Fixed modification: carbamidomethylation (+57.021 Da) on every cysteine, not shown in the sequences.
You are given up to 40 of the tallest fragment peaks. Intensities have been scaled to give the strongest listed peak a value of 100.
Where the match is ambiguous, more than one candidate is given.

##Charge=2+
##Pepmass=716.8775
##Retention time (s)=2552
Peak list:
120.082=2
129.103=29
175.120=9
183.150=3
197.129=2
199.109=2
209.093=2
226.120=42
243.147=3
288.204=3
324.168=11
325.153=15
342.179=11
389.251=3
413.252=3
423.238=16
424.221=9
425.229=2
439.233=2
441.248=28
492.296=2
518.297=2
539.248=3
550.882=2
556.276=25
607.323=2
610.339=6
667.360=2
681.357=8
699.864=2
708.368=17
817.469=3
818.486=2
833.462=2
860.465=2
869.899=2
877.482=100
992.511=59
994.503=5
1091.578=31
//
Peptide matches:
  (+42.01)-GNKVDPVYETLR: 99%
PTMs: acetylation on the N-terminus; Monoisotopic mass: 1431.7358 Da; Precursor mass error: +3.2 ppm; Cleavages seen: 10 of 11; Protein match: SH3 and cysteine-rich domain-containing protein (STAC, Q99469); Protein positions: 193-204
Fragment assignments: 175.120 y1, 288.204 y2, 389.251 y3, 518.297 y4, 681.357 y5, 877.482 y7, 992.511 y8, 1091.578 y9, 610.339 y10²⁺, 667.360 y11²⁺, 342.179 b3, 441.248 b4, 556.276 b5, 860.465 y7-NH3, 324.168 b3-H2O, 325.153 b3-NH3, 423.238 b4-H2O, 424.221 b4-NH3, 539.248 b5-NH3, 413.252 a4, 708.368 p-NH3²⁺, 197.129 PV internal, 243.147 NK internal

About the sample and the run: Sample source (organism): Homo sapiens. Tandem mass spectra were obtained by HCD.